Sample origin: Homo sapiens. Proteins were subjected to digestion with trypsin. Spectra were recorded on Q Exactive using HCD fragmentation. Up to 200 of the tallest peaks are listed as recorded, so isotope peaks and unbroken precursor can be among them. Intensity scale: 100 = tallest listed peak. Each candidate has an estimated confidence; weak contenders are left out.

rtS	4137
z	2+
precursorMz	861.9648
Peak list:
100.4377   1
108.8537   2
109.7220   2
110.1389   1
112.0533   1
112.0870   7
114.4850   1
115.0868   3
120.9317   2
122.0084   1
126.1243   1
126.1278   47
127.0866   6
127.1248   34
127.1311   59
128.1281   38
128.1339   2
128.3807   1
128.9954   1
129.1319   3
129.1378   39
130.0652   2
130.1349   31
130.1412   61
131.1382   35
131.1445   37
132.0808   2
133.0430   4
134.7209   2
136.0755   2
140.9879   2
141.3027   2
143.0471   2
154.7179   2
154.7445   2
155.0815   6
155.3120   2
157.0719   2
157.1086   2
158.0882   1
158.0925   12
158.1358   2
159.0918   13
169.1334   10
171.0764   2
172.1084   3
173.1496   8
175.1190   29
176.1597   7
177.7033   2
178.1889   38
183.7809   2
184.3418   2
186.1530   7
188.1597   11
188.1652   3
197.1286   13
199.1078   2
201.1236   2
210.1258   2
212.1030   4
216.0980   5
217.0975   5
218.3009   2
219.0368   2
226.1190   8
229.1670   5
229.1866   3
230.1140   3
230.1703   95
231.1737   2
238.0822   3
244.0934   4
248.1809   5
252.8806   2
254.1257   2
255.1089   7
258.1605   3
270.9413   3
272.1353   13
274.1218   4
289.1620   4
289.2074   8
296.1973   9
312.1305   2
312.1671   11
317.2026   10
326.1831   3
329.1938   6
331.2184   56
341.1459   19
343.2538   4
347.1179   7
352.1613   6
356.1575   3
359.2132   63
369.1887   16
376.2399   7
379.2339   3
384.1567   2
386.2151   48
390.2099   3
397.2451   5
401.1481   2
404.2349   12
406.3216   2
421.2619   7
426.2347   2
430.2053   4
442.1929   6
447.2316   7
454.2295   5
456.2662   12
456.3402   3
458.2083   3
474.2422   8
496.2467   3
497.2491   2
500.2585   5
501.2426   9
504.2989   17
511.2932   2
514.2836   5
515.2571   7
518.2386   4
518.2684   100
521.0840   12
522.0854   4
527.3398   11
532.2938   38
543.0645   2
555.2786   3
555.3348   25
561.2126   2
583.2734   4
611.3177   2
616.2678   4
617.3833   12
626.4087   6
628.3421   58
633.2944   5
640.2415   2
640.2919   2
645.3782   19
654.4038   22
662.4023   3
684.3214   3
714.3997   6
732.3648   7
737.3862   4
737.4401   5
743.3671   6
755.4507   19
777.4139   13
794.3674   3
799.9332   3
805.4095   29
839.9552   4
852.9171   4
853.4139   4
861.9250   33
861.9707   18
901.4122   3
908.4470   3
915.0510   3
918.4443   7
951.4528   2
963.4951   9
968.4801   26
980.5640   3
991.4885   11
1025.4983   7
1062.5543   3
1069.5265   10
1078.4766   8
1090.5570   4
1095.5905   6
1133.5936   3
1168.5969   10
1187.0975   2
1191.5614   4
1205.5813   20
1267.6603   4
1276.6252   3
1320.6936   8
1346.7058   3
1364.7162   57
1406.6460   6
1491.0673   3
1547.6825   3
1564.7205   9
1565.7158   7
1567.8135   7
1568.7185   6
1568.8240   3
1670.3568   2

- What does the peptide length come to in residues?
  14 residues.

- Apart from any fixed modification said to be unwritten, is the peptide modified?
  Modified: yes (a TMT 6/10/11-plex tag on the N-terminus).

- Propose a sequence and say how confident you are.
  [TMT6plex]-EPVVTPQDLEGPGR
P(correct): 99%

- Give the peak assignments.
  112.0870 immonium R-NH3 | 126.1243 reporter | 126.1278 reporter | 127.1248 reporter | 127.1311 reporter | 128.1281 reporter | 128.1339 reporter | 129.1319 reporter | 129.1378 reporter | 130.1349 reporter | 130.1412 reporter | 131.1382 reporter | 131.1445 reporter | 157.1086 y1-H2O | 158.0925 y1-NH3 | 175.1190 y1 | 212.1030 int. GPG | 230.1703 intact tag | 231.1737 intact tag 13C | 296.1973 int. PVV | 312.1671 y3-NH3 | 329.1938 y3 | 331.2184 a1 | 341.1459 int. PQD | 359.2132 b1 | 369.1887 y4-NH3 | 386.2151 y4 | 397.2451 int. PVVT | 426.2347 int. VTPQ | 442.1929 int. TPQD | 454.2295 int. PQDL | 456.2662 b2 | 515.2571 y5 | 527.3398 a3 | 555.3348 b3 | 583.2734 int. PQDLE | 611.3177 y6-NH3 | 626.4087 a4 | 628.3421 y6 | 640.2919 int. PQDLEG | 654.4038 b4 | 737.4401 b5-H2O | 743.3671 y7 | 755.4507 b5 | 861.9707 precursor++ | 951.4528 y9-NH3 | 968.4801 y9 | 980.5640 b7 | 1069.5265 y10 | 1095.5905 b8 | 1168.5969 y11 | 1267.6603 y12 | 1320.6936 b10-NH3 | 1346.7058 y13-H2O | 1364.7162 y13

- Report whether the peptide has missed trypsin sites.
  None present.

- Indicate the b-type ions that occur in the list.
  b1, b2, b3, b4, b5, b7 and b8.

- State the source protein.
  Microtubule-associated protein 1S (MAP1S, Q66K74), residues 456 to 469.

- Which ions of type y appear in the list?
  y1, y3, y4, y5, y6, y7, y9, y10, y11, y12 and y13.